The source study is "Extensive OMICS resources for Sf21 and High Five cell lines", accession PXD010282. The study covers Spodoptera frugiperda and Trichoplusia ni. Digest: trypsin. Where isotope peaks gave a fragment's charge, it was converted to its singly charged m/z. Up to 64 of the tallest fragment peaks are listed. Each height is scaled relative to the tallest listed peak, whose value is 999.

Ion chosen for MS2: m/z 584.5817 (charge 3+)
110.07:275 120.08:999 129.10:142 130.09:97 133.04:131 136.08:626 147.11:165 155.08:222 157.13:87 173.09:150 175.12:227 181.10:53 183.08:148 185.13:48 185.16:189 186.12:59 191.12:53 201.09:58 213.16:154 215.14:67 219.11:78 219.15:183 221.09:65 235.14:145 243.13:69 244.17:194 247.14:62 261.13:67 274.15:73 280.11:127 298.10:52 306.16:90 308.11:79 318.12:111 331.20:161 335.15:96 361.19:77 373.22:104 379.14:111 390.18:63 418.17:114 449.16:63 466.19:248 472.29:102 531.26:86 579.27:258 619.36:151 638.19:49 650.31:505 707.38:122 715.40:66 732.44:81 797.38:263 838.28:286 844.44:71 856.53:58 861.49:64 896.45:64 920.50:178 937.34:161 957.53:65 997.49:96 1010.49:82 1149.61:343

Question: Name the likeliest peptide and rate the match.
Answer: EAEDC[Carbamidomethyl]HNVFALMC[Carbamidomethyl]R, probability 99%

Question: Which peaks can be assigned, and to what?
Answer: 175.12 (y(1)), 335.15 (y(2)), 466.19 (y(3)), 579.27 (y(4)), 650.31 (y(5)), 797.38 (y(6)), 896.45 (y(7)), 1010.49 (y(8)), 201.09 (b(2)), 318.12 (y(2)-NH3), 449.16 (y(3)-NH3), 183.08 (b(2)-H2O), 838.28 (b(7)-H2O), 937.34 (b(8)-H2O), 173.09 (a(2)), 157.13 (int. AL-CO), 185.13 (int. AL), 191.12 (int. FA-CO), 219.11 (int. FA), 219.15 (int. VF-CO), 247.14 (int. VF), 298.10 (int. C[Carbamidomethyl]H), 361.19 (int. NVF), 110.07 (Imm-H), 120.08 (Imm-F), 133.04 (Imm-C(cam))

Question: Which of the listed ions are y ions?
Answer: y1, y2, y3, y4, y5, y6, y7 and y8.

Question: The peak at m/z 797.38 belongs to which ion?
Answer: m/z 797.38 corresponds to y(6), i.e. the last 6 residues (FALMCR), charge 1+.

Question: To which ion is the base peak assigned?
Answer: m/z 120.08 = Imm-F; the immonium ion of phenylalanine.